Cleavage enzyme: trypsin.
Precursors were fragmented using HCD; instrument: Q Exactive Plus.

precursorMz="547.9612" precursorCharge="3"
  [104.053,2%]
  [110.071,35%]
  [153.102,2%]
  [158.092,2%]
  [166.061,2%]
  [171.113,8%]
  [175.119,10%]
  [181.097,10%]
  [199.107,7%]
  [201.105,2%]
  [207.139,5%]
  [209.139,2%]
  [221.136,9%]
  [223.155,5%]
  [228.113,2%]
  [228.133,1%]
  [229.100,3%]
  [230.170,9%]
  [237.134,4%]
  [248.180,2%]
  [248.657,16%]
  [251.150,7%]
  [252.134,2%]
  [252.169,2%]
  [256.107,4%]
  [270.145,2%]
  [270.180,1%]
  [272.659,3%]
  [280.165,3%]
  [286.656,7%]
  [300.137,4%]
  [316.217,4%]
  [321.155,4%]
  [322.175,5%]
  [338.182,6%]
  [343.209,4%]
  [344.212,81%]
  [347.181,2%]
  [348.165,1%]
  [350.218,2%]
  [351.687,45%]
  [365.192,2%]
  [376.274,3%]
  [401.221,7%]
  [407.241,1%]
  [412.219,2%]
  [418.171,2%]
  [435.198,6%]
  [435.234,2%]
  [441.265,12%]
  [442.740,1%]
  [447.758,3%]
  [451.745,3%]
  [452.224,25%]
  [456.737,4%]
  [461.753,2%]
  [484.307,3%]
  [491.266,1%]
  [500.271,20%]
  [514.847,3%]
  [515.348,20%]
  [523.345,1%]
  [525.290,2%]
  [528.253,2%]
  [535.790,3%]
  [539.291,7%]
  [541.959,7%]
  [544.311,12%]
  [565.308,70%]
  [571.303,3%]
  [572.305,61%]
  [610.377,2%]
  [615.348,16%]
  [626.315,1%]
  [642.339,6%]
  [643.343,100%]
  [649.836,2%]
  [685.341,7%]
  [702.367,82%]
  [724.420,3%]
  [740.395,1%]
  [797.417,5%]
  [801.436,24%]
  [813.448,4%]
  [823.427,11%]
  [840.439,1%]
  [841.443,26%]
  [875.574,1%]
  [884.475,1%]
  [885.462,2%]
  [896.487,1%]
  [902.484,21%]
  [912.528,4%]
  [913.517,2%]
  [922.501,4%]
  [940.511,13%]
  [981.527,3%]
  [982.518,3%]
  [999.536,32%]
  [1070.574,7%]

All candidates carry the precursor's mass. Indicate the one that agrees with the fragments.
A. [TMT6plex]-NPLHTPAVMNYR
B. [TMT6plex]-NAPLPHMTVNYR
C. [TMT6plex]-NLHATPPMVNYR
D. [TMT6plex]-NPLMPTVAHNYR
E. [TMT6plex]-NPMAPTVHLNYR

Choice E ([TMT6plex]-NPMAPTVHLNYR). Matched b and y ions stand at 6 for A, 5 for B, 5 for C, 6 for D and 23 for E.

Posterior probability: 99%
Fragment annotation:
175.119: y1
338.182: y2
452.224: y3
565.308: y4
702.367: y5
351.687: y5^2
801.436: y6
401.221: y6^2
902.484: y7
451.745: y7^2
999.536: y8
500.271: y8^2
1070.574: y9
535.790: y9^2
649.836: y11^2
344.212: b1
441.265: b2
572.305: b3
643.343: b4
740.395: b5
841.443: b6
940.511: b7
539.291: b8^2
158.092: y1-NH3
321.155: y2-NH3
435.198: y3-NH3
685.341: y5-NH3
884.475: y7-H2O
885.462: y7-NH3
442.740: y7-H2O^2
981.527: y8-H2O
982.518: y8-NH3
491.266: y8-H2O^2
626.315: b4-NH3
823.427: b6-H2O
922.501: b7-H2O
316.217: a1
544.311: a3
615.348: a4
813.448: a6
541.959: p-H2O^3
171.113: int PT-CO
181.097: int PT-H2O
199.107: int PT
201.105: int PM-CO
209.139: int VH-CO
223.155: int HL-CO
228.133: int LN
229.100: int PM
237.134: int VH
251.150: int HL
252.134: int APT-H2O
270.145: int APT
300.137: int PMA
350.218: int VHL
365.192: int HLN
435.234: int PTVH
528.253: int HLNY
104.053: M immonium
110.071: H immonium
230.170: whole tag